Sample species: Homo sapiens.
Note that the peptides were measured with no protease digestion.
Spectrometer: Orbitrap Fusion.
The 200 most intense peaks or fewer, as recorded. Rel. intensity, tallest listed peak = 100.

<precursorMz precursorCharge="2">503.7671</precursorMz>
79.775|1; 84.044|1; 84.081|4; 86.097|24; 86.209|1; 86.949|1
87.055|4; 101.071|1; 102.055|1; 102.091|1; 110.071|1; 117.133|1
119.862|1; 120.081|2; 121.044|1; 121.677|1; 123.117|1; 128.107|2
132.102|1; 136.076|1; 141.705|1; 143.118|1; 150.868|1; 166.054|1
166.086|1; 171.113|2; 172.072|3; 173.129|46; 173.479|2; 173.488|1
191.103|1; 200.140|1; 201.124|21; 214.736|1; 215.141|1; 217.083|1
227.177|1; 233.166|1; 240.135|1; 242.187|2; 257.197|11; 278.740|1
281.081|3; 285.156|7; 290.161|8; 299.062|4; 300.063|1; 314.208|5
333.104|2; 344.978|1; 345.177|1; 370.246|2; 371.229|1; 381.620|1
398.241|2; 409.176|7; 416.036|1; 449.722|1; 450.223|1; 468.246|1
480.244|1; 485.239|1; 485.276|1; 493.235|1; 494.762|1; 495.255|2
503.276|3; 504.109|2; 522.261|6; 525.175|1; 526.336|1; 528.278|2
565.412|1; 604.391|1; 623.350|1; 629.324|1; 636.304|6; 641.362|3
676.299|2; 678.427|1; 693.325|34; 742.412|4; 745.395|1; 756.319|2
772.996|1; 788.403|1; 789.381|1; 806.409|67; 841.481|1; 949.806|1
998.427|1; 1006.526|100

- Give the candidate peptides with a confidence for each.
  - SILGNLKDM(+15.99): high

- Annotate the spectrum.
  84.081 Imm-K-NH3 | 86.097 Imm-L/I | 87.055 Imm-N | 102.055 y1-CH4SO | 143.118 int(LG-CO) | 166.054 y1 | 171.113 int(LG) | 172.072 int(GN) | 173.129 a2 | 201.124 b2 | 217.083 y2-CH4SO | 227.177 int(IL) | 242.187 int(LK) | 281.081 y2 | 285.156 int(LGN) | 314.208 b3 | 345.177 y3-CH4SO | 371.229 b4 | 398.241 int(ILGN) | 409.176 y3 | 468.246 b5-NH3 | 485.276 b5 | 494.762 p-H2O²⁺ | 495.255 p-NH3²⁺ | 522.261 y4 | 629.324 y6-CH4SO | 636.304 y5 | 676.299 y6-NH3 | 693.325 y6 | 742.412 y7-CH4SO | 788.403 y7-H2O | 789.381 y7-NH3 | 806.409 y7 | 841.481 b8 | 1006.526 p

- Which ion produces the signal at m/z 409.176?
  m/z 409.176 is assigned as y3, that is, the last 3 residues (KDM), charge 1+.

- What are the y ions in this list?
  y1, y2, y3, y4, y5, y6 and y7.

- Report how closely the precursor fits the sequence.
  The m/z calculates to 503.7655, so the error is +3.1 ppm.